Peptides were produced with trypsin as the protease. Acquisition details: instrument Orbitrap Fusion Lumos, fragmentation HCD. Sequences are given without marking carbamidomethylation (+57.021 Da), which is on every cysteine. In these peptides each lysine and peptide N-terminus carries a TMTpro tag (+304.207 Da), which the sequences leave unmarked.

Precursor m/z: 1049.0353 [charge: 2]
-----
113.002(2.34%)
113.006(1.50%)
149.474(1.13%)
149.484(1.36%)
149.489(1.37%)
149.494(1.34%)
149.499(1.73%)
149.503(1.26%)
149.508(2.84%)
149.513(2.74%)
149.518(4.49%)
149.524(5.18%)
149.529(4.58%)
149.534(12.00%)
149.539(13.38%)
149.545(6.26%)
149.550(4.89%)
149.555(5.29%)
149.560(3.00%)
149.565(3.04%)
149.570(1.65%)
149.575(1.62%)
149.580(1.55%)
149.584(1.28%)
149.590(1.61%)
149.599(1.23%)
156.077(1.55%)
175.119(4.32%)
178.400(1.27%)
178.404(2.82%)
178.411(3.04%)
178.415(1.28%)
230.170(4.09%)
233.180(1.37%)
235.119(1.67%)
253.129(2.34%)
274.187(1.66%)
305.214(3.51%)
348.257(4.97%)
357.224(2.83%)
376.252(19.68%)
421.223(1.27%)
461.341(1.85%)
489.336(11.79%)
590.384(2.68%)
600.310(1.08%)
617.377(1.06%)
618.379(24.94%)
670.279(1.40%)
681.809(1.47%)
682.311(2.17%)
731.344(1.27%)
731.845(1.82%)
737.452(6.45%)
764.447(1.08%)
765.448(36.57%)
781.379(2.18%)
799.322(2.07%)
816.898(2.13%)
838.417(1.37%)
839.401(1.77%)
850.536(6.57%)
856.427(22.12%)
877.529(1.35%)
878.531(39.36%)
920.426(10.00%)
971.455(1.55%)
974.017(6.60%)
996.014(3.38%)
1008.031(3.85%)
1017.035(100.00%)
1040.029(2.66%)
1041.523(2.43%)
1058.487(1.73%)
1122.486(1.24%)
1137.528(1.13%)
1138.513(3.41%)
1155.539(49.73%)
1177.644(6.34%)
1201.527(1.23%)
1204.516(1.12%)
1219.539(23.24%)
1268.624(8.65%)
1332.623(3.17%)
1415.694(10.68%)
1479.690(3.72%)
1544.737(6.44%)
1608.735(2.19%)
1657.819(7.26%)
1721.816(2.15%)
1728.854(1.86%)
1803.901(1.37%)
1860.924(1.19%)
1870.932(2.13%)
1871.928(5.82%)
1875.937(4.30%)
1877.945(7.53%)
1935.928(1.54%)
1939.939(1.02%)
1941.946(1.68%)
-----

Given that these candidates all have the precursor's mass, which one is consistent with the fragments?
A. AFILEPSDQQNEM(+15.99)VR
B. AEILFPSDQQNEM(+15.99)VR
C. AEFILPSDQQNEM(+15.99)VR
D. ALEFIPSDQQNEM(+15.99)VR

Final answer: D, ALEFIPSDQQNEM(+15.99)VR.

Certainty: 99%
Marked peaks: 175.12 y1, 274.19 y2, 305.21 cleaved tag, 348.26 a1, 357.22 y3-CH4SO, 376.25 b1, 421.22 y3, 461.34 a2, 489.34 b2, 590.38 a3, 600.31 y5-CH4SO, 618.38 b3, 670.28 int PSDQQN, 731.34 y12-H2O++, 731.85 y12-H2O++ isotope, 737.45 a4, 765.45 b4, 850.54 a5, 856.43 y7-CH4SO, 878.53 b5, 920.43 y7, 971.46 y8-CH4SO, 1017.04 precursor-CH4SO++, 1040.03 precursor-H2O++, 1058.49 y9-CH4SO, 1122.49 y9, 1155.54 y10-CH4SO, 1177.64 b8, 1201.53 y10-H2O, 1219.54 y10, 1268.62 y11-CH4SO, 1332.62 y11, 1415.69 y12-CH4SO, 1479.69 y12, 1544.74 y13-CH4SO, 1608.74 y13, 1657.82 y14-CH4SO, 1721.82 y14